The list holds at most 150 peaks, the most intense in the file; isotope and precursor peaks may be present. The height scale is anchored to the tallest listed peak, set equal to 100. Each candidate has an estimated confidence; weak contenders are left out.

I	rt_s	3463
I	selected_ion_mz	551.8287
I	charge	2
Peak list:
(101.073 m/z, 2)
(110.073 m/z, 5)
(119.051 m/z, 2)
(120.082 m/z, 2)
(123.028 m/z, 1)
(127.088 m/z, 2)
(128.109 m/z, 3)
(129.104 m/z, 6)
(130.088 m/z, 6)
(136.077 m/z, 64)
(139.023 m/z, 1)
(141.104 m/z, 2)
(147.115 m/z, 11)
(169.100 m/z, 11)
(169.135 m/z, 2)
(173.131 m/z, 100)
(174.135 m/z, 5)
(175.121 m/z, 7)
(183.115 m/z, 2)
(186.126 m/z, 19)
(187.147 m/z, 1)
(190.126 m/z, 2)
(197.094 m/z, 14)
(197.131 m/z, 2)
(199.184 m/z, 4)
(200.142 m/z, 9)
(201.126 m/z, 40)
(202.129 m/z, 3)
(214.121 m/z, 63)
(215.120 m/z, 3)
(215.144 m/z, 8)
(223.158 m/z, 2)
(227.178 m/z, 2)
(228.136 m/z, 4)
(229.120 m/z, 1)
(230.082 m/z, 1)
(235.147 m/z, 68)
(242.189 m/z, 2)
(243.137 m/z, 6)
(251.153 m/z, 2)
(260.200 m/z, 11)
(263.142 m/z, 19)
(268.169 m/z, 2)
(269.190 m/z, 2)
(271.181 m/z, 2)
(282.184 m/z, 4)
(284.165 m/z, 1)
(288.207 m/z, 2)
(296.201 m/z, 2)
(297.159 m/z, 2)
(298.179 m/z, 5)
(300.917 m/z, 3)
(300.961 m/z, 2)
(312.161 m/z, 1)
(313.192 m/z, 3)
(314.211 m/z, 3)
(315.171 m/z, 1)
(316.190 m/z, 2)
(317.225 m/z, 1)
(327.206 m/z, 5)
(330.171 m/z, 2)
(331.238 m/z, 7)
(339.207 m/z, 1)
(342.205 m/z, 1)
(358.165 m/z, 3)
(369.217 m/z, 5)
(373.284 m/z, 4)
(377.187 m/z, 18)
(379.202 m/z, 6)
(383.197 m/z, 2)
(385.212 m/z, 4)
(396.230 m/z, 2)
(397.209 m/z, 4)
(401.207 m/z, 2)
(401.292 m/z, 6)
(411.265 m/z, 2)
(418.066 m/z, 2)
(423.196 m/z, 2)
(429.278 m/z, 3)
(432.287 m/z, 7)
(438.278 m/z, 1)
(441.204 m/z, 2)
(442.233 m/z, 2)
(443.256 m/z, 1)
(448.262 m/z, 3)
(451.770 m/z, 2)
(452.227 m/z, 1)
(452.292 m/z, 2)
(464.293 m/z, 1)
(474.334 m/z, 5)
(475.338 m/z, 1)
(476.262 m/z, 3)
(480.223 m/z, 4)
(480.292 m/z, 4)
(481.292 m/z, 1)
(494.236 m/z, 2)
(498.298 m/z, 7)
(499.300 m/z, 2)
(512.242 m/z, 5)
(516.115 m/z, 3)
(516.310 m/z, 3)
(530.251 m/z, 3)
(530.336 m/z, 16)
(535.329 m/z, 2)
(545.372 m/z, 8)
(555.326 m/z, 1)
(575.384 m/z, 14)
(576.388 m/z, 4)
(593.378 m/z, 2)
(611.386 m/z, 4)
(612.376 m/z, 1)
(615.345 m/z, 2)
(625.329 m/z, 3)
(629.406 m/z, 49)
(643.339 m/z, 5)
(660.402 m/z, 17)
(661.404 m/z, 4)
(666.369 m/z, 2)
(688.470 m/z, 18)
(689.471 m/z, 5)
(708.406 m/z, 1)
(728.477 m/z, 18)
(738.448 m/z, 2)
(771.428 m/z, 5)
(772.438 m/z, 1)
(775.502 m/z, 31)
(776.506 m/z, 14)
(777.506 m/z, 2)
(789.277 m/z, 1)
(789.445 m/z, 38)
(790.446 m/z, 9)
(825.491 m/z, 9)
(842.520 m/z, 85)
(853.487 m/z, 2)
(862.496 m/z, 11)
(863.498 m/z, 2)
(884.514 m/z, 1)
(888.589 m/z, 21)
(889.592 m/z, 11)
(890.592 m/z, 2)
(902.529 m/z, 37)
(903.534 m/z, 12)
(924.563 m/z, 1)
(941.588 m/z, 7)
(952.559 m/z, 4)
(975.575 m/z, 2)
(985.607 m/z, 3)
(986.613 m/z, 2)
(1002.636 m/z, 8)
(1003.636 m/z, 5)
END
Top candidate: SLIEDLTALK
Match confidence: 99%
Not ruled out: nothing close
Molecular formula: C49H87N11O17; Precursor mass error: +13.3 ppm; Source protein: Phenylalanine--tRNA ligase alpha subunit (pheS, A0A9Q3SXG7)
Fragment assignments:
| m/z | ion |
|---|---|
| 129.104 | y1-H2O |
| 130.088 | y1-NH3 |
| 147.115 | y1 |
| 173.131 | a2 |
| 174.135 | a2 isotope |
| 183.115 | b2-H2O |
| 201.126 | b2 |
| 202.129 | b2 isotope |
| 242.189 | y2-H2O |
| 260.200 | y2 |
| 296.201 | b3-H2O |
| 312.161 | internal DLT-H2O |
| 314.211 | b3 |
| 330.171 | internal DLT |
| 331.238 | y3 |
| 358.165 | internal IED |
| 401.207 | internal DLTA |
| 432.287 | y4 |
| 443.256 | b4 |
| 451.770 | y8^2+ |
| 545.372 | y5 |
| 660.402 | y6 |
| 661.404 | y6 isotope |
| 771.428 | y7-H2O |
| 772.438 | y7-H2O isotope |
| 789.445 | y7 |
| 790.446 | y7 isotope |
| 884.514 | y8-H2O |
| 902.529 | y8 |
| 903.534 | y8 isotope |
Probable co-eluting peptide: VNLSITTLLK, charge 2, m/z 551.36; its peaks: b2 214.121, b3 327.206, y3 373.284, y4 474.334, y5 575.384, y6 688.470, y7 775.502, y8 888.589, y9 1002.636

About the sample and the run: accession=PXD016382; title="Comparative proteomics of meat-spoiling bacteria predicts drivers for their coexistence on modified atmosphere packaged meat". Experimental condition: material: bacterial cells; medium: meat simulation medium; time: exponential growth phase. Enzyme used for proteolysis: trypsin. Run on Q Exactive HF-X, fragmented with HCD.